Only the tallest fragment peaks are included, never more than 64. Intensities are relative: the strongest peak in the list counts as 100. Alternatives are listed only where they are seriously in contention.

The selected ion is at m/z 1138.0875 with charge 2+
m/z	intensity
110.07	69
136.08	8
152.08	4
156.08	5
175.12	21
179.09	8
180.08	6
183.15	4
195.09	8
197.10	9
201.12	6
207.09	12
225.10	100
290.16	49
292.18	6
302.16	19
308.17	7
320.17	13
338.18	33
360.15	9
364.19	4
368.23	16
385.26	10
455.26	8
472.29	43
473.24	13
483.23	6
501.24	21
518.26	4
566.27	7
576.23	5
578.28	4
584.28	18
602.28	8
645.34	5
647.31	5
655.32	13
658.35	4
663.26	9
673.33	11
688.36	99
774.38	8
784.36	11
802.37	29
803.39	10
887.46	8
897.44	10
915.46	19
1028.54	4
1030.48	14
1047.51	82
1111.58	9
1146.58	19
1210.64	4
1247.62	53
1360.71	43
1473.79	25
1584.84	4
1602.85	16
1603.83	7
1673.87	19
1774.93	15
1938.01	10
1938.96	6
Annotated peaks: {"y1": 175.12, "y3": 385.26, "y4": 472.29, "y6": 688.36, "y7": 803.39, "y9": 1047.51, "y10": 1146.58, "y11": 1247.62, "y12": 1360.71, "y13": 1473.79, "y14": 1602.85, "y15": 1673.87, "y16": 1774.93, "b2": 225.10, "b3": 338.18, "b4": 501.24, "b6": 673.33, "b7": 802.37, "b8": 915.46, "b9": 1028.54, "y3-NH3": 368.23, "y9-NH3": 1030.48, "y14-H2O": 1584.84, "b2-H2O": 207.09, "b3-H2O": 320.17, "b4-H2O": 483.23, "b5-H2O": 584.28, "b6-H2O": 655.32, "b7-H2O": 784.36, "b8-H2O": 897.44, "b10-H2O": 1111.58, "b11-H2O": 1210.64, "a2": 197.10, "a6": 645.34, "a7": 774.38, "a8": 887.46, "int(SL)": 201.12, "int(PFD)": 360.15, "int(SLY)": 364.19, "int(PFDSE)": 576.23, "int(PFDSES)": 663.26, "immonium H": 110.07, "immonium Y": 136.08}
Peptide candidates: {"HSLYTAELITVPFDSESPIR": 0.99}
Calculated mass: 2274.1532 Da; Intensity explained: 83%; Bonds covered: 15 of 19; Residues whose order the peaks leave open: H1-S2, P12-F13, S15-E16, P18-I19

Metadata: Sample conditions: run type: standard. Frag. method: HCD. These are synthetic peptides, not a digest.